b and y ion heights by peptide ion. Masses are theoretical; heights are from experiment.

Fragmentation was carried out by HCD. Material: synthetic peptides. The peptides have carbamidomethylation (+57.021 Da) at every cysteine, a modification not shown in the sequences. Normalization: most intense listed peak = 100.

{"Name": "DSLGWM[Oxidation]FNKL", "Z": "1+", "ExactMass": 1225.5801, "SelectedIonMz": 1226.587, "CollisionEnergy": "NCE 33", "mz": [260.197, 316.150, 373.172, 374.240, 521.308, 559.251, 668.344, 706.286, 853.355, 854.423, 911.444, 1111.560], "intensity": [48, 11, 100, 54, 74, 53, 66, 58, 23, 18, 28, 16], "label": ["y2", "b3", "b4", "y3", "y4", "b5", "y5", "b6", "b7", "y6", "y7", "y9"]}

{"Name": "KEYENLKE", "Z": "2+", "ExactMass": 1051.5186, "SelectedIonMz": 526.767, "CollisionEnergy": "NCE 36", "mz": [148.060, 258.145, 276.155, 389.239, 421.208, 503.282, 550.251, 632.325, 664.294, 777.378, 795.388, 924.431], "intensity": [40, 40, 100, 20, 27, 20, 27, 20, 33, 73, 73, 67], "label": ["y1", "b2", "y2", "y3", "b3", "y4", "b4", "y5", "b5", "b6", "y6", "y7"]}

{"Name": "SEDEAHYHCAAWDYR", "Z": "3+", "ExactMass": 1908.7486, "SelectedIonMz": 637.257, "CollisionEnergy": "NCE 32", "mz": [175.119, 217.082, 332.109, 338.182, 461.151, 471.200, 485.188, 532.189, 539.730, 565.204, 600.722, 621.261, 636.241, 639.289, 669.247, 689.791, 710.326, 725.309, 781.363, 786.794, 789.831, 832.311, 847.344, 911.866, 941.393, 969.370, 1078.452, 1241.516], "intensity": [6, 27, 10, 100, 4, 7, 4, 2, 5, 11, 8, 8, 6, 14, 6, 13, 20, 16, 19, 5, 9, 4, 41, 5, 23, 5, 20, 14], "label": ["y1", "b2", "b3", "y2", "b4", "y7^2", "b8^2", "b5", "y8^2", "b9^2", "b10^2", "y9^2", "b11^2", "y4", "b6", "y10^2", "y5", "y11^2", "y6", "b13^2", "y12^2", "b7", "y13^2", "y14^2", "y7", "b8", "y8", "y9"]}

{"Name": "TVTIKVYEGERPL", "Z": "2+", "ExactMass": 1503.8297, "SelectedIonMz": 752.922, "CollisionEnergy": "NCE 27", "mz": [201.123, 229.155, 302.171, 385.256, 415.255, 545.798, 571.320, 602.340, 638.848, 642.419, 652.864, 687.375, 700.362, 863.426, 962.494, 1090.589, 1203.673, 1304.721], "intensity": [32, 24, 49, 11, 16, 32, 25, 32, 27, 33, 58, 17, 24, 94, 100, 66, 15, 30], "label": ["b2", "y2", "b3", "y3", "b4", "y9^2", "y5", "y10^2", "b11^2", "b6", "y11^2", "b12^2", "y6", "y7", "y8", "y9", "y10", "y11"]}

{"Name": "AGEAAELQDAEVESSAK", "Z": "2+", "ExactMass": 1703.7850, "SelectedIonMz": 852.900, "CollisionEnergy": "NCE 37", "mz": [129.066, 147.113, 218.150, 258.108, 305.182, 329.146, 392.214, 400.183, 521.257, 529.225, 620.325, 642.309, 749.368, 820.405, 935.432, 1063.490, 1176.574, 1305.617, 1376.654, 1447.691], "intensity": [29, 11, 13, 100, 20, 43, 51, 13, 44, 10, 34, 2, 15, 26, 31, 19, 20, 11, 8, 2], "label": ["b2", "y1", "y2", "b3", "y3", "b4", "y4", "b5", "y5", "b6", "y6", "b7", "y7", "y8", "y9", "y10", "y11", "y12", "y13", "y14"]}

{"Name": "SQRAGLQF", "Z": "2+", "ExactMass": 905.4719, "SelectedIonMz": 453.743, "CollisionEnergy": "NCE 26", "mz": [166.086, 216.098, 250.632, 294.145, 307.174, 371.204, 372.199, 443.236, 500.258, 535.287, 613.342, 691.389, 741.400], "intensity": [72, 8, 1, 13, 14, 30, 12, 8, 19, 1, 100, 13, 71], "label": ["y1", "b2", "b5^2", "y2", "b6^2", "b7^2", "b3", "b4", "b5", "y5", "b6", "y6", "b7"]}

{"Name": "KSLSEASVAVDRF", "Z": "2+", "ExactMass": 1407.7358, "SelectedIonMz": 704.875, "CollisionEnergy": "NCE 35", "mz": [166.086, 216.134, 322.187, 329.218, 416.250, 437.214, 536.283, 545.293, 607.320, 616.330, 622.336, 703.362, 706.388, 793.420, 864.457, 873.468, 993.500, 1080.532, 1087.563, 1193.616, 1280.648], "intensity": [13, 30, 100, 23, 9, 28, 17, 11, 51, 13, 9, 4, 32, 72, 89, 6, 47, 98, 2, 53, 74], "label": ["y1", "b2", "y2", "b3", "b4", "y3", "y4", "b5", "y5", "b6", "b12^2", "b7", "y6", "y7", "y8", "b9", "y9", "y10", "b11", "y11", "y12"]}

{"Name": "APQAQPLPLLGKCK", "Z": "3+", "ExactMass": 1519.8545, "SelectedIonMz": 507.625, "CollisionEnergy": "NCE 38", "mz": [147.113, 169.097, 297.156, 303.176, 307.143, 359.718, 368.193, 408.244, 435.238, 492.260, 496.251, 513.312, 593.304, 605.344, 706.388, 718.428, 815.481, 928.565, 1025.618], "intensity": [5, 8, 29, 2, 39, 1, 16, 19, 9, 42, 100, 2, 13, 43, 10, 16, 68, 2, 8], "label": ["y1", "b2", "b3", "y5^2", "y2", "y6^2", "b4", "y7^2", "y3", "y4", "b5", "y9^2", "b6", "y5", "b7", "y6", "y7", "y8", "y9"]}

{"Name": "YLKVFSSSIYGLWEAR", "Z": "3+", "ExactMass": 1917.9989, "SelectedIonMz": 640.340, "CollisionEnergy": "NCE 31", "mz": [175.119, 246.156, 277.155, 281.143, 337.685, 375.199, 447.727, 456.745, 504.318, 561.278, 651.386, 674.362, 731.383, 738.419, 825.451, 894.447, 912.483, 1007.531, 1025.567, 1245.651], "intensity": [7, 20, 5, 2, 3, 17, 9, 2, 6, 57, 4, 21, 100, 4, 3, 91, 22, 10, 12, 3], "label": ["y1", "y2", "b2", "y4^2", "y5^2", "y3", "y7^2", "b8^2", "b4", "y4", "b5", "y5", "y6", "b6", "b7", "y7", "b8", "y8", "b9", "b11"]}

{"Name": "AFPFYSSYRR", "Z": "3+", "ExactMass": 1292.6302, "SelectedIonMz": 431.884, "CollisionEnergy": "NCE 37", "mz": [175.119, 219.113, 291.161, 334.677, 416.209, 489.743, 538.270, 581.315, 668.347, 831.411, 978.479], "intensity": [79, 10, 4, 12, 62, 100, 49, 7, 19, 10, 6], "label": ["y1", "b2", "y4^2", "y5^2", "y6^2", "y7^2", "y8^2", "y4", "y5", "y6", "y7"]}

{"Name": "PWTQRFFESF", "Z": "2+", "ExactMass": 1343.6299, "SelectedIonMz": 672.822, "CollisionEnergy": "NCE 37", "mz": [166.086, 253.118, 284.139, 335.177, 385.187, 408.711, 482.245, 546.767, 669.347, 816.415, 832.399, 960.457, 963.484, 1061.505, 1092.526, 1179.558, 1247.584], "intensity": [51, 23, 34, 8, 4, 5, 2, 3, 11, 6, 9, 18, 8, 100, 16, 4, 64], "label": ["y1", "y2", "b2", "b5^2", "b3", "b6^2", "b7^2", "b8^2", "b5", "b6", "y6", "y7", "b7", "y8", "b8", "b9", "y9"]}

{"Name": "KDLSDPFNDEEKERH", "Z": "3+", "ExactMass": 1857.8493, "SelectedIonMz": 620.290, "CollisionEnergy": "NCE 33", "mz": [156.077, 244.129, 285.161, 312.178, 328.666, 349.683, 357.213, 414.204, 441.220, 444.245, 471.717, 516.735, 528.739, 559.272, 569.315, 602.273, 650.799, 656.325, 698.358, 708.313, 751.829, 803.393, 808.371, 827.401, 852.397, 865.884, 917.436, 942.428, 1032.463, 1056.470, 1203.539, 1300.592], "intensity": [47, 20, 5, 20, 3, 5, 12, 4, 21, 5, 7, 1, 12, 50, 21, 13, 100, 9, 20, 9, 11, 8, 8, 16, 1, 10, 1, 15, 3, 18, 5, 5], "label": ["y1", "b2", "y4^2", "y2", "b6^2", "y5^2", "b3", "y6^2", "y3", "b4", "y7^2", "b9^2", "y8^2", "b5", "y4", "y9^2", "y10^2", "b6", "y5", "y11^2", "y12^2", "b7", "y13^2", "y6", "b14^2", "y14^2", "b8", "y7", "b9", "y8", "y9", "y10"]}

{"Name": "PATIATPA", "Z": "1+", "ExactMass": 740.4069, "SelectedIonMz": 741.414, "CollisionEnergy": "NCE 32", "mz": [169.097, 187.108, 270.145, 288.155, 383.229, 454.266, 555.314, 652.366], "intensity": [25, 26, 100, 14, 35, 51, 36, 3], "label": ["b2", "y2", "b3", "y3", "b4", "b5", "b6", "b7"]}

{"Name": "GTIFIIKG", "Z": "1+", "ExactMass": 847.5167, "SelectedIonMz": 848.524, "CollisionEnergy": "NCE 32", "mz": [204.134, 272.160, 317.218, 419.229, 430.302, 532.313, 577.371, 645.397], "intensity": [35, 39, 20, 100, 7, 40, 6, 4], "label": ["y2", "b3", "y3", "b4", "y4", "b5", "y5", "b6"]}